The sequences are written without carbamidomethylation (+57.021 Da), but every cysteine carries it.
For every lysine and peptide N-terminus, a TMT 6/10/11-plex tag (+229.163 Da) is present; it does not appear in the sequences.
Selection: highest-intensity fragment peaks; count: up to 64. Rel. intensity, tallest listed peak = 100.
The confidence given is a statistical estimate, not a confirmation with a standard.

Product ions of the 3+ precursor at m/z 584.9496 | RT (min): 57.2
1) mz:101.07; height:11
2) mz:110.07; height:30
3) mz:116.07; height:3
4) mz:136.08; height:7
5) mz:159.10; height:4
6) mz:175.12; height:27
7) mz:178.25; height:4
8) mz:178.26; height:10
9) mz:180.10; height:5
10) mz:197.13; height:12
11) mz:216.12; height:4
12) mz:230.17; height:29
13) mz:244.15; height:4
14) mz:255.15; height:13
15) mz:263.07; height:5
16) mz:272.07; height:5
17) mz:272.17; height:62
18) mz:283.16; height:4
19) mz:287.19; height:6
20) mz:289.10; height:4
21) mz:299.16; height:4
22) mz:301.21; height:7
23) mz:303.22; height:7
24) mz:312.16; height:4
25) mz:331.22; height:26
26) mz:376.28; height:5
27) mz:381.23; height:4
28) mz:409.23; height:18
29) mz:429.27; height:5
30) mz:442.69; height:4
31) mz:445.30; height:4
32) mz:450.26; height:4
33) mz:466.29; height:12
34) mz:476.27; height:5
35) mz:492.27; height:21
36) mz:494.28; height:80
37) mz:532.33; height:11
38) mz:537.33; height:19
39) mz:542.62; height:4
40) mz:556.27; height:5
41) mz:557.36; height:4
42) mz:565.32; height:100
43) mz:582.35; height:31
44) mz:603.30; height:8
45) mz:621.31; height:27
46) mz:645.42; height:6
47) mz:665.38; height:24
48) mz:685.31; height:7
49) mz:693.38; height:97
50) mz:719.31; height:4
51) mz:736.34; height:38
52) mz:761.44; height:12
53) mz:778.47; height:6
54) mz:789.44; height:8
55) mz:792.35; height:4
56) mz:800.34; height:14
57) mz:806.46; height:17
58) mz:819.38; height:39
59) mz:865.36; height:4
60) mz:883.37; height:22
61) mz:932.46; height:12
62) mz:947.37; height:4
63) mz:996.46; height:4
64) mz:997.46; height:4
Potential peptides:
* TYAQIM(+15.99)DEM(+15.99)HPR [high]
Molecular formula: C71[13C]4H118N19[15N]O24S2
Theoretical neutral mass: 1751.8174 Da
Bonds covered: 11 of 11
Taxon: Desulfitobacterium hafniense
Residues the ladder does not order: none
Peak labels:
101.07  Imm-Q
110.07  Imm-H
136.08  Imm-Y
175.12  y1
230.17  cleaved tag
255.15  y2-NH3
263.07  internal M(+15.99)D
272.17  y2
303.22  a1
331.22  b1
409.23  y3
466.29  a2
476.27  b2-H2O
492.27  y4-CH4SO
494.28  b2
537.33  a3
556.27  y4
565.32  b3
621.31  y5-CH4SO
665.38  a4
685.31  y5
693.38  b4
736.34  y6-CH4SO
778.47  a5
789.44  b5-NH3
800.34  y6
806.46  b5
883.37  y7-CH4SO
947.37  y7
996.46  y8-CH4SO
997.46  y8-CH4SO isotope

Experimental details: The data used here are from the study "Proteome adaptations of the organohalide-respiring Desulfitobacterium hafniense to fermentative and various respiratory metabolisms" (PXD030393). The analysed material came from Desulfitobacterium hafniense DCB-2. Conditions of this sample: strain: DCB-2; material: cells; extract: OFF-Gel peptide fraction; fraction: 05. The digestion used trypsin. How were the spectra acquired? On Orbitrap Fusion Lumos, using HCD.